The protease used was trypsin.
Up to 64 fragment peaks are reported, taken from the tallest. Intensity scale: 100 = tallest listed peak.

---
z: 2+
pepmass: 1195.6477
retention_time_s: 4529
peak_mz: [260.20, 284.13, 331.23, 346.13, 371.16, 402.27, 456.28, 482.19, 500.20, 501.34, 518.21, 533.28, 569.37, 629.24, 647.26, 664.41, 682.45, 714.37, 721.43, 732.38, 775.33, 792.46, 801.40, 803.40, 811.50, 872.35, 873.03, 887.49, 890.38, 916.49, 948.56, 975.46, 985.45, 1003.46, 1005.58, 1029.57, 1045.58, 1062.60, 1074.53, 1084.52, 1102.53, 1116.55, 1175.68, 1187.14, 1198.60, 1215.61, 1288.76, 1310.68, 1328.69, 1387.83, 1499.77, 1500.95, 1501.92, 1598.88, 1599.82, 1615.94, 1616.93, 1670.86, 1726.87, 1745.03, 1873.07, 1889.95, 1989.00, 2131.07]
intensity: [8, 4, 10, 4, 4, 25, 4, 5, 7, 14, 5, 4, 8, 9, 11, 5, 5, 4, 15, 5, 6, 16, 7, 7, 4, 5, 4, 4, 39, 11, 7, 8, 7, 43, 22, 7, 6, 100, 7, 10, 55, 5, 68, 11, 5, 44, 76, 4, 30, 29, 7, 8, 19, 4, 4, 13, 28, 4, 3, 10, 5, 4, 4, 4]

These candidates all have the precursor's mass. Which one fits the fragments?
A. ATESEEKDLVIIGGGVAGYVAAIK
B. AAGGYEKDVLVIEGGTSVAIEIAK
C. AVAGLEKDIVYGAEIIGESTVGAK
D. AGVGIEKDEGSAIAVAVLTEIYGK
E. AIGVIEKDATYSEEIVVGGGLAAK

ATESEEKDLVIIGGGVAGYVAAIK, candidate A. The number of matched b and y ions is 27 for A, 2 for B, 0 for C, 0 for D and 2 for E.

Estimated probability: 99%
Interpreted peaks: 1062.60 y12, 1288.76 y14, 1175.68 y13, 1102.53 b10, 1215.61 b11, 1003.46 b9, 890.38 b8, 1328.69 b12, 1387.83 y15, 402.27 y4, 1005.58 y11, 792.46 y8, 721.43 y7, 501.34 y5, 1615.94 y17, 647.26 b6, 1187.14 parent-17^2, 331.23 y3, 1084.52 b10-18, 629.24 b6-18, 260.20 y2, 500.20 b5-18, 948.56 y10, 1499.77 b15, 1074.53 a10, 985.45 b9-18, 1045.58 y12-17, 518.21 b5, 664.41 y6, 1873.07 y19, 456.28 KDLV internal, 1989.00 b20, 1889.95 b19, 284.13 b3-18, 346.13 ESE internal, 2131.07 b22, 1310.68 b12-18, 371.16 b4-18, 1726.87 b18